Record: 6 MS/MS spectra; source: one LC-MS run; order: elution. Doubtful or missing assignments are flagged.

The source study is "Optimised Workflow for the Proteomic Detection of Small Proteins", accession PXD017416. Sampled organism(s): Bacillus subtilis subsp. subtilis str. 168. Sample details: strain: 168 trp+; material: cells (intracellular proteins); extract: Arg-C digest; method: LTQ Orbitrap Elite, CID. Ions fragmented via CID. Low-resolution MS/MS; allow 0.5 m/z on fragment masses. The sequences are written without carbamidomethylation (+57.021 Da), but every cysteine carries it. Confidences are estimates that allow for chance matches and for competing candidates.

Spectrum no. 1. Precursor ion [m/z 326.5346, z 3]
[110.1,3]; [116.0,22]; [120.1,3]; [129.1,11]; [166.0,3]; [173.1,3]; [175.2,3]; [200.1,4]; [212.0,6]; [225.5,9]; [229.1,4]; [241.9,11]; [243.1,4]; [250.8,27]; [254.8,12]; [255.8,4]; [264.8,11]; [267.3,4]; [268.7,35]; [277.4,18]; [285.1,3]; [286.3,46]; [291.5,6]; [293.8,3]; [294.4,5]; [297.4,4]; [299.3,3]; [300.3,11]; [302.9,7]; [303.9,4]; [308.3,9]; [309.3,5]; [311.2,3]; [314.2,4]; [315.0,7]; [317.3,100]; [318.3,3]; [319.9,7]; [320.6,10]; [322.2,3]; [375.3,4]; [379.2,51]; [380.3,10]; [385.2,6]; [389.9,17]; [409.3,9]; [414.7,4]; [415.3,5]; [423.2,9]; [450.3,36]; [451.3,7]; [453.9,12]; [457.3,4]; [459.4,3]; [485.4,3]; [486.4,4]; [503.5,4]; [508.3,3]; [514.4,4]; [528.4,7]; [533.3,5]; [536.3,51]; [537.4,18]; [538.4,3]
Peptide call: AKKSIAGFR
ID confidence: firm, 99%
Peak annotations: 175.2 is y1, 322.2 is y2, 379.2 is y3, 450.3 is y4, 225.5 is y4++, 389.9 is y7++, 453.9 is y8++, 200.1 is b2, 415.3 is b4, 528.4 is b5, 264.8 is b5++, 268.7 is b8+++, 300.3 is b6++ or a3, 120.1 is Imm-F, 380.3 is y3 iso1, 451.3 is y4 iso1

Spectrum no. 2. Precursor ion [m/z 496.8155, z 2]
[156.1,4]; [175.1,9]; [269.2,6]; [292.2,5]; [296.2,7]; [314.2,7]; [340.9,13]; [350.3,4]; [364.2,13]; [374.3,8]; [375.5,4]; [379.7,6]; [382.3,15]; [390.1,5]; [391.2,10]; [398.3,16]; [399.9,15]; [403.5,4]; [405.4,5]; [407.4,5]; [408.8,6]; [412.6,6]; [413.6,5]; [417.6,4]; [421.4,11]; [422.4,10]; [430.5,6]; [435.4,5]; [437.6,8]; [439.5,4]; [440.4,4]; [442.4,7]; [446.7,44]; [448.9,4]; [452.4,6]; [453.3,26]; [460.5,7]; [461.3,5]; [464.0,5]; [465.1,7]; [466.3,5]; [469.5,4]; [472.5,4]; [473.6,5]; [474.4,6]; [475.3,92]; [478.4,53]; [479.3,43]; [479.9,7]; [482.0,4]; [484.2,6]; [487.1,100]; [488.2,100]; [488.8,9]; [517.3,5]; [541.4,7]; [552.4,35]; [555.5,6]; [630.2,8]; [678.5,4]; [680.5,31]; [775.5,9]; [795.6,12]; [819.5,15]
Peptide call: no confident match

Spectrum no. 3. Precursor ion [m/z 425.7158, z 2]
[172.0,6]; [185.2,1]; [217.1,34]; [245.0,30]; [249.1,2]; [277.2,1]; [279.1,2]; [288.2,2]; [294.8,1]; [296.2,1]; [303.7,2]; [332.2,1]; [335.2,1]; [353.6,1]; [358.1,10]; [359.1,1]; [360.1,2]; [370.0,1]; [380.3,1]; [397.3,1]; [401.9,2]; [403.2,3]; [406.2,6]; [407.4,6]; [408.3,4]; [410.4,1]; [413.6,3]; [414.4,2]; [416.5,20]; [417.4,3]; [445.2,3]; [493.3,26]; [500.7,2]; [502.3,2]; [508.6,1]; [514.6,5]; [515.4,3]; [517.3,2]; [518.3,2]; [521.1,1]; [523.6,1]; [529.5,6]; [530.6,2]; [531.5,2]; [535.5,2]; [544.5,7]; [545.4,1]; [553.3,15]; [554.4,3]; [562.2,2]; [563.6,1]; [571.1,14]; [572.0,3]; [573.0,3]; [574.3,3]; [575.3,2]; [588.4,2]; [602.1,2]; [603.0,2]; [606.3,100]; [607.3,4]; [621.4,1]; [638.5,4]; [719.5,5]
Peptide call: MILSACR
ID confidence: fair, 80%
Other possibilities: none of these - speculative, 20%
Peak annotations: 406.2 is y3, 493.3 is y4, 606.3 is y5, 303.7 is y5++, 719.5 is y6, 245.0 is b2, 358.1 is b3, 445.2 is b4, 217.1 is a2, 416.5 is parent-H2O++, 359.1 is b3 iso1, 607.3 is y5 iso1

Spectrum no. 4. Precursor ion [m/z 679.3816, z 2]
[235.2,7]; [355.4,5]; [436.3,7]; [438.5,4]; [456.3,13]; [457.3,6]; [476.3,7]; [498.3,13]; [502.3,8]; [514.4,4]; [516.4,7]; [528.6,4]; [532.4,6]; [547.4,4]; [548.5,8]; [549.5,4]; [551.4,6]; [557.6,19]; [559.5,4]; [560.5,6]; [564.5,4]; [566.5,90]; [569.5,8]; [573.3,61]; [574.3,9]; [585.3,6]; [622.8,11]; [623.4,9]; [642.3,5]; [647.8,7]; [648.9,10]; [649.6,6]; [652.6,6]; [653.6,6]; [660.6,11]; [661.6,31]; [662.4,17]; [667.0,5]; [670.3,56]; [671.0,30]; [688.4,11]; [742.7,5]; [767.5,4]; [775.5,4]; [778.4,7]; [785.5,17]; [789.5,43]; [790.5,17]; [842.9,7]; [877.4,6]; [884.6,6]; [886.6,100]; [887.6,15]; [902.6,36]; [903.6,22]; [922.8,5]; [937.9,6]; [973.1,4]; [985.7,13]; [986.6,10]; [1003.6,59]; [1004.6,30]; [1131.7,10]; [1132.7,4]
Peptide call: LLKTLTDHNFR
ID confidence: firm, 99%
Peak annotations: 436.3 is y3, 573.3 is y4, 688.4 is y5, 789.5 is y6, 902.6 is y7, 1003.6 is y8, 502.3 is y8++, 1131.7 is y9, 566.5 is y9++, 622.8 is y10++, 355.4 is b3, 456.3 is b4, 569.5 is b5, 785.5 is b7, 922.8 is b8, 884.6 is y7-H2O, 985.7 is y8-H2O, 557.6 is y9-H2O++, 438.5 is b4-H2O, 551.4 is b5-H2O, 652.6 is b6-H2O, 653.6 is b6-NH3, 767.5 is b7-H2O, 670.3 is parent-H2O++, 457.3 is b4 iso1, 574.3 is y4 iso1, 790.5 is y6 iso1, 903.6 is y7 iso1, 986.6 is y8-H2O iso1, 1004.6 is y8 iso1, 1132.7 is y9 iso1

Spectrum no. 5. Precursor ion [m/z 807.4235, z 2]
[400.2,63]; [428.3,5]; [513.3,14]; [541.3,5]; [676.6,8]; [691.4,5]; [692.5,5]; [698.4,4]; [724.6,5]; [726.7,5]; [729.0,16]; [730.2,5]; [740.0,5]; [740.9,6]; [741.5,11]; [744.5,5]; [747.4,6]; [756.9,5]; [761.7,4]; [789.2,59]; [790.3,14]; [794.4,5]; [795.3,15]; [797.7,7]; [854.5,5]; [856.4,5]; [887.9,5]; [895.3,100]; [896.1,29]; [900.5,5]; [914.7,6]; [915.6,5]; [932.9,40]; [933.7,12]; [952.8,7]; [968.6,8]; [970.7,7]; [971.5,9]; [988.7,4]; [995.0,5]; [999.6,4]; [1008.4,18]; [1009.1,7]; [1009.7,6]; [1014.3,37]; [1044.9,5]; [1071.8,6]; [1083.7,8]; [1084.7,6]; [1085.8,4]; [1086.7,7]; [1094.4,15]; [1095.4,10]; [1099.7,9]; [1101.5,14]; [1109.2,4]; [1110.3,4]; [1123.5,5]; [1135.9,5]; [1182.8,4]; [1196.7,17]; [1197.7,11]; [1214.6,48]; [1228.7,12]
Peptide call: AGSGIEMNLDLIPQR
ID confidence: good, 95%
Peak annotations: 400.2 is y3, 513.3 is y4, 741.5 is y6, 854.5 is y7, 968.6 is y8, 1099.7 is y9, 1228.7 is y10, 1101.5 is b11, 1214.6 is b12, 856.4 is b9-NH3, 971.5 is b10-NH3, 1196.7 is b12-H2O, 1197.7 is b12-H2O iso1

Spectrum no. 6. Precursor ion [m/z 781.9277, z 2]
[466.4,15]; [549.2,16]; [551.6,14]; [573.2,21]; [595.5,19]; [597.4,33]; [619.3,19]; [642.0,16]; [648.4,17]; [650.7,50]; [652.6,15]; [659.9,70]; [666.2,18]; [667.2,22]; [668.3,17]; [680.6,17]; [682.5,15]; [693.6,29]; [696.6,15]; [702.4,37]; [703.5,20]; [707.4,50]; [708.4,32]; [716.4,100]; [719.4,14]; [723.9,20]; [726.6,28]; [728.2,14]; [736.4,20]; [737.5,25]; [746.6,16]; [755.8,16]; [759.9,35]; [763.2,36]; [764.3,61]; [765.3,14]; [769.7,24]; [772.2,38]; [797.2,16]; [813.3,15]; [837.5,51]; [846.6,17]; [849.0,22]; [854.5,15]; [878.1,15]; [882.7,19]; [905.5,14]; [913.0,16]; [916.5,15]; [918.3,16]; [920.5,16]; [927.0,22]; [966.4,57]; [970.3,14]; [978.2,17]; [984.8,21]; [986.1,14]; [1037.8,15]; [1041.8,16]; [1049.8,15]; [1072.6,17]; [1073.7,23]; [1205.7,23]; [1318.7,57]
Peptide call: AMKTYLEEPAALIL
ID confidence: good, 95%
Peak annotations: 597.4 is y6, 726.6 is y7, 746.6 is y13++, 595.5 is b5, 837.5 is b7, 966.4 is b8, 1205.7 is b11, 1318.7 is b12, 659.9 is b12++, 716.4 is b13++